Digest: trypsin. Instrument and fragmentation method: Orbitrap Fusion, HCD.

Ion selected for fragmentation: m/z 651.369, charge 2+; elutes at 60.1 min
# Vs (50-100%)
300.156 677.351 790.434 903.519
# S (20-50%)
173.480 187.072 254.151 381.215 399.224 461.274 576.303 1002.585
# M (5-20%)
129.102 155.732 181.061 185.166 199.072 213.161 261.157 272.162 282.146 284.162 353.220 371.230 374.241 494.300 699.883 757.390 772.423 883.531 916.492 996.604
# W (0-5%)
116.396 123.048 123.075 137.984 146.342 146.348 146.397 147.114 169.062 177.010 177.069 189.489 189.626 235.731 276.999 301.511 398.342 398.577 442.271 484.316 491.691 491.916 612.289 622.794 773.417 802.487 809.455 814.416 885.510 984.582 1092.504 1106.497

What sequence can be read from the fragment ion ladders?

The precursor ion (m/z 651.369, charge 2+) has a neutral mass of 1300.723 Da.

y series, C-terminal residue first, counted from water plus a proton (19.018):
y1 147.114: +128.096 = K
y2 261.157: +114.043 = N
y3 374.241: +113.084 = L/I
y4 461.274: +87.033 = S
y5 576.303: +115.029 = maybe D
y6 677.351: +101.048 = T
y7 790.434: +113.083 = L/I
y8 903.519: +113.085 = L/I
y9 1002.585: +99.066 = V
Difference between MH+ and the last y ion: 299.15 = tentatively L/I + W, order unknown

b ions: N-terminus first, starting mass one proton (1.007):
b? 187.072: +186.065 = tentatively W, or A + D, or E + G, order unknown
b? 300.156: +113.084 = L/I
b? 399.224: +99.068 = V

These singly charged ions give only part of the sequence: <gap 186.065>LVLLT<gap 115.029>SLNK. Leu and Ile weigh the same, so both are written L.

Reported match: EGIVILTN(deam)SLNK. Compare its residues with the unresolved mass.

186.065 = EG (calculated 186.064)
115.029 = N(deam) (calculated 115.027)
Total: 1300.724 Da calculated, 1300.723 Da from the precursor.

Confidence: 99%
Matched peaks: 790.43: y7; 903.52: y8; 677.35: y6; 300.16: b3; 1002.59: y9; 461.27: y4; 187.07: b2; 576.30: y5; 381.22: b4-H2O; 399.22: b4; 371.23: a4; 261.16: y2; 185.17: int IV-CO; 772.42: y7-H2O; 213.16: int IV; 282.15: b3-H2O; 272.16: a3; 374.24: y3; 129.10: y1-H2O; 494.30: b5-H2O; 169.06: b2-H2O; 885.51: y8-H2O; 147.11: y1; 984.58: y9-H2O